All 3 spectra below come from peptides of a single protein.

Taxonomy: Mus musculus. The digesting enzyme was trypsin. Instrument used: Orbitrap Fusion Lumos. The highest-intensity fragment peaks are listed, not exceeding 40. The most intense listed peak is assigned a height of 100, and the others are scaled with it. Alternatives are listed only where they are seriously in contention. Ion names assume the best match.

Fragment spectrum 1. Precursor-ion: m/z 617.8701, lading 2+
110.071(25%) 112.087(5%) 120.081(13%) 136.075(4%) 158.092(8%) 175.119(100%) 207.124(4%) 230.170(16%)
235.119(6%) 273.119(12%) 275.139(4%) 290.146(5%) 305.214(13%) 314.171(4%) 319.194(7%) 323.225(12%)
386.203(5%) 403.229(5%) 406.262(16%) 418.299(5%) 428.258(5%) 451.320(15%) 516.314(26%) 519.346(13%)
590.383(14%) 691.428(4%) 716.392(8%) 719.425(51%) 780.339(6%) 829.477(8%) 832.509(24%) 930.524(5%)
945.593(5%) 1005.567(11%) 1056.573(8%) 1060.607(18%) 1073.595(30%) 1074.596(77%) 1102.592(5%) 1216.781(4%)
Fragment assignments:
175.119  y1 +R
290.146  y2 +D
403.229  y3 +I
516.314  y4 +I
716.392  y6 +AE
829.477  y7 +I
406.262  b1 +[TMTpro]-T
519.346  b2 +I
590.383  b3 +A
719.425  b4 +E
832.509  b5 +I
945.593  b6 +I
158.092  y1-NH3
273.119  y2-NH3
386.203  y3-NH3
691.428  a4
314.171  int IAE
112.087  immonium R-NH3
305.214  intact tag
Top hit: [TMTpro]-TIAEIIDR - secure, 99%

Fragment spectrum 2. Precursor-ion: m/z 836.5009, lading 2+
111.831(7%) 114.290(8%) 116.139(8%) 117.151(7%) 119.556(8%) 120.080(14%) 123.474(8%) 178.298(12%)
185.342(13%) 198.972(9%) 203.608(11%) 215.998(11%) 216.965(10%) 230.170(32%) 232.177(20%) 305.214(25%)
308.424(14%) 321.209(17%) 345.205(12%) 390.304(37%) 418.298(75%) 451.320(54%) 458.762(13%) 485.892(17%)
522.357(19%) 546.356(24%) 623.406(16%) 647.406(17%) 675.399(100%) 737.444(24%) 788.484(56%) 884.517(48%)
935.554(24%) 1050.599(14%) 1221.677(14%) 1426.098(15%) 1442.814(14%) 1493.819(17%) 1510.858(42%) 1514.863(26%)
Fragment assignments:
451.320  y1 +K[TMTpro]
522.357  y2 +A
623.406  y3 +T
737.444  y4 +N
884.517  y5 +F
418.298  b1 +[TMTpro]-L
546.356  b2 +Q
675.399  b3 +E
788.484  b4 +I
935.554  b5 +F
1221.677  b8 +NTA
390.304  a1
647.406  a3
120.080  immonium F
305.214  intact tag
Top hit: [TMTpro]-LQEIFNTAK[TMTpro] - secure, 99%

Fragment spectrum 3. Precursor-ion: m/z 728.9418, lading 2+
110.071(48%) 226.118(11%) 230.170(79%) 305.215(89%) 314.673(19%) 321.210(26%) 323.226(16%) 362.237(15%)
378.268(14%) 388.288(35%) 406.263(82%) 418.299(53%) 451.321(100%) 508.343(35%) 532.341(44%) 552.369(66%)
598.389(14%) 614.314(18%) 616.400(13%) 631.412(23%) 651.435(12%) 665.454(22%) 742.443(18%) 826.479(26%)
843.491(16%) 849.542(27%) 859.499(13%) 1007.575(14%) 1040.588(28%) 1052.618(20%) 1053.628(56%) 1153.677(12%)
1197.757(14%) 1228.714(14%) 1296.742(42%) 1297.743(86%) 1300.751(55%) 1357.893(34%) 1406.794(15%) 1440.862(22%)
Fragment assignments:
451.321  y1 +K[TMTpro]
598.389  y2 +F
826.479  y5 +GGN
418.299  b1 +[TMTpro]-L
532.341  b2 +N
631.412  b3 +V
859.499  b6 +GGN
305.215  intact tag
Top hit: [TMTpro]-LNVGGNFK[TMTpro] - secure, 99%

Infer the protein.
Apolipoprotein B-100 (Apob, E9Q414).